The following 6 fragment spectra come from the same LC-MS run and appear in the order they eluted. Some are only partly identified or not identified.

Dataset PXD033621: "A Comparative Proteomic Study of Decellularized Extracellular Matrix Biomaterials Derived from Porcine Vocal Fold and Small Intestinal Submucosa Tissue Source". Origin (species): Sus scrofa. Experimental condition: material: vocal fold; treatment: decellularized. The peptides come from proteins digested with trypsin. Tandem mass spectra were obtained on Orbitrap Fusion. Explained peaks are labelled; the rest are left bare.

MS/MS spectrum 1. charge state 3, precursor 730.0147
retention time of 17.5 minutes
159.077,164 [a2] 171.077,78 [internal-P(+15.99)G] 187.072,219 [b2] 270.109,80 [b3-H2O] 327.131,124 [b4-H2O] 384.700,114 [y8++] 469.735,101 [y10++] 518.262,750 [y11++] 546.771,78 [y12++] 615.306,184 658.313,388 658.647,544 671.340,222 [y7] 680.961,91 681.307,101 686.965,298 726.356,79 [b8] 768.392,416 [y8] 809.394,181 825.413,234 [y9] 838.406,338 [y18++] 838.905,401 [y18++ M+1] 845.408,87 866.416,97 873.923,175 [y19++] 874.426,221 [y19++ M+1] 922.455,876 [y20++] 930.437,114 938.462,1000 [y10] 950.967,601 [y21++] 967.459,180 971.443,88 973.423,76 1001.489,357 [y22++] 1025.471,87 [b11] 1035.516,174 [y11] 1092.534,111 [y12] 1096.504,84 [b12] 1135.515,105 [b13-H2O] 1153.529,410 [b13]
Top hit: GETGPAGRP(+15.99)GEAGPP(+15.99)GPP(+15.99)GPAGEK
Match probability: 0.65
Runners-up: other, 0.35

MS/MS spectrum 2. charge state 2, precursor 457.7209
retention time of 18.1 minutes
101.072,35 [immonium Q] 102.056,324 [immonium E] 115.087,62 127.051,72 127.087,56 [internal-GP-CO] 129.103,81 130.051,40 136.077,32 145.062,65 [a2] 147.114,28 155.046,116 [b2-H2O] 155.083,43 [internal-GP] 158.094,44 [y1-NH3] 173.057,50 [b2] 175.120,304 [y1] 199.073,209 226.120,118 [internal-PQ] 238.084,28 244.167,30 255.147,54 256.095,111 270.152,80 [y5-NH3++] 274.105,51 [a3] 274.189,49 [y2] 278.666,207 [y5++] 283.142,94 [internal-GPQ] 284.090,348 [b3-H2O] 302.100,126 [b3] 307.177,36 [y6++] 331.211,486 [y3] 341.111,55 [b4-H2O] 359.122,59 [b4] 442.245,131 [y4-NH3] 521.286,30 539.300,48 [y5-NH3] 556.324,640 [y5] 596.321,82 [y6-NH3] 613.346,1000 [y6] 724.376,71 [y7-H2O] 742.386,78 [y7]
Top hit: (+27.99)-GSEGPQGVR
Match probability: 0.85
Runners-up: other, 0.15

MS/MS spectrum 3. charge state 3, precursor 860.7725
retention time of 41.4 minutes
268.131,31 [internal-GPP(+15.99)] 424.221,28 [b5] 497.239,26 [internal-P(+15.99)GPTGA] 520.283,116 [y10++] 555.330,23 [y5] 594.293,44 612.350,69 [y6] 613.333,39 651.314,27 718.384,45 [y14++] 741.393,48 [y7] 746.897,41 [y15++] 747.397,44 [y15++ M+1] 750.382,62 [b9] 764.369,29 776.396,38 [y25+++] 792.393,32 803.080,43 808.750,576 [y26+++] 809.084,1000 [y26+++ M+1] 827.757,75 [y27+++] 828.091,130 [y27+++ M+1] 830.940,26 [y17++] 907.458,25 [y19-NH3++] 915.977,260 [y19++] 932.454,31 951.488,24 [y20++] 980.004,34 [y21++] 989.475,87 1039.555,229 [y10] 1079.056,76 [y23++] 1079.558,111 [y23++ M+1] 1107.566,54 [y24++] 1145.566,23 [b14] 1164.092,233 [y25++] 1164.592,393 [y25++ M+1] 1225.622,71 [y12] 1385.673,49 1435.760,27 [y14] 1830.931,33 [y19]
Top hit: VGPP(+15.99)GPTGAP(+15.99)GPAGPLGEP(+15.99)GKEGPP(+15.99)GLR
Match probability: 0.70
Runners-up: other, 0.30

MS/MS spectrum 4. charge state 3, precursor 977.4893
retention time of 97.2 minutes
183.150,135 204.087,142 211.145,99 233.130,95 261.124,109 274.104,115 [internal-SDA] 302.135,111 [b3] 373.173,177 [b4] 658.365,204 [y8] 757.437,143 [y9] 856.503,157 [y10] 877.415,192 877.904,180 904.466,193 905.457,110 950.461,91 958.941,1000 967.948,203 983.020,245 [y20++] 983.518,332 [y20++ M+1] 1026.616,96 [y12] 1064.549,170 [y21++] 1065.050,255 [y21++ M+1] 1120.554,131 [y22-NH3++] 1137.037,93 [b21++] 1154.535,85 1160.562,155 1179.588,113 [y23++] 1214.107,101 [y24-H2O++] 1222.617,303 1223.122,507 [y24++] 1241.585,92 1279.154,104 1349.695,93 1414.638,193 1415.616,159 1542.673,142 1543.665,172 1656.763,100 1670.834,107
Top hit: VSDAISTQ(+0.98)YPVVDHEFDAVVVGAGGAGLR
Match probability: 0.55
Runners-up: VSDAISTQYPVVDHEFDAVVVGAGGAGLR selected as M+1, 0.30; other, 0.15
The 1 Da shift has two readings: isotope or deamidation.

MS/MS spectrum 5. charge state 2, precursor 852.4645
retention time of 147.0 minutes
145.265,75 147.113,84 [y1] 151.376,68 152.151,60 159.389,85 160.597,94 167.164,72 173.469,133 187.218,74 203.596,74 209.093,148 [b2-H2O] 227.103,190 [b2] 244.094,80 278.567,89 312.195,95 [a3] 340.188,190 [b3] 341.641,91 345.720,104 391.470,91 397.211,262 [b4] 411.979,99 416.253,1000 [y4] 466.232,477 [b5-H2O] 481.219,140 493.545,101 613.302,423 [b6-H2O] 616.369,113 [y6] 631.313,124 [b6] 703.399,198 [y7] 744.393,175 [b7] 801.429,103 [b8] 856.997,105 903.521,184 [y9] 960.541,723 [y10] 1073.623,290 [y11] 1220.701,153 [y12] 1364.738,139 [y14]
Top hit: (+27.99)-TPIGSFLGSLSSLPATK
Match probability: 0.90

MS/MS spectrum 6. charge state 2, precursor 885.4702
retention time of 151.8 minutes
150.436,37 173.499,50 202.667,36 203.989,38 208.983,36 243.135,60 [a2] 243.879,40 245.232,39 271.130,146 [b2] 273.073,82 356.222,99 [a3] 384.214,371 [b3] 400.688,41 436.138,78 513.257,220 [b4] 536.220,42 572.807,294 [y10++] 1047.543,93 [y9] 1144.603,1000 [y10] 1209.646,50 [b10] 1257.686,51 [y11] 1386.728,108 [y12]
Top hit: (+27.99)-ELIELPPFEIVTGER
Match probability: 0.40
Runners-up: other, 0.60